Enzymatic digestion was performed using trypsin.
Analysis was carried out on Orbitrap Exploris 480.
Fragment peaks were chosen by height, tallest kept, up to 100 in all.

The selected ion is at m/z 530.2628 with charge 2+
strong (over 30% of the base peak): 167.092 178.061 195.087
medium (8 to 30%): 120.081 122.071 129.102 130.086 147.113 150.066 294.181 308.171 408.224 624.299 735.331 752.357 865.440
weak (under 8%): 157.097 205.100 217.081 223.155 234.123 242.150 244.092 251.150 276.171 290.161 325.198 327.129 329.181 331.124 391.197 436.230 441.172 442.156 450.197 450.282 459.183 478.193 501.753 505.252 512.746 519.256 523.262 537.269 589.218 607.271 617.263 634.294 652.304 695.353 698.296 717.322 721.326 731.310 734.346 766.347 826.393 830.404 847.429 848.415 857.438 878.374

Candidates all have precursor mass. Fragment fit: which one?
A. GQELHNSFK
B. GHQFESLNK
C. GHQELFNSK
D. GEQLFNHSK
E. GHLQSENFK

(E)
For the b and y ions, the match counts are 4 for A, 4 for B, 5 for C, 3 for D and 14 for E.

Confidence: 99%
Peaks accounted for: 120.08 (immonium F), 129.10 (y1-H2O), 130.09 (y1-NH3), 147.11 (y1), 167.09 (a2), 195.09 (b2), 217.08 (internal-SE), 223.16 (internal-HL-CO), 242.15 (internal-LQ), 244.09 (internal-EN), 251.15 (internal-HL), 276.17 (y2-H2O), 290.16 (b3-H2O), 294.18 (y2), 308.17 (b3), 329.18 (internal-LQS), 331.12 (internal-SEN), 391.20 (y3-NH3), 408.22 (y3), 436.23 (b4), 459.18 (internal-QSEN), 478.19 (internal-SENF), 501.75 (y8 2+), 505.25 (b5-H2O), 519.26 (y4-H2O), 523.26 (b5), 537.27 (y4), 607.27 (y5-NH3), 624.30 (y5), 634.29 (b6-H2O), 652.30 (b6), 734.35 (y6-H2O), 735.33 (y6-NH3), 752.36 (y6), 766.35 (b7), 847.43 (y7-H2O), 848.42 (y7-NH3), 865.44 (y7)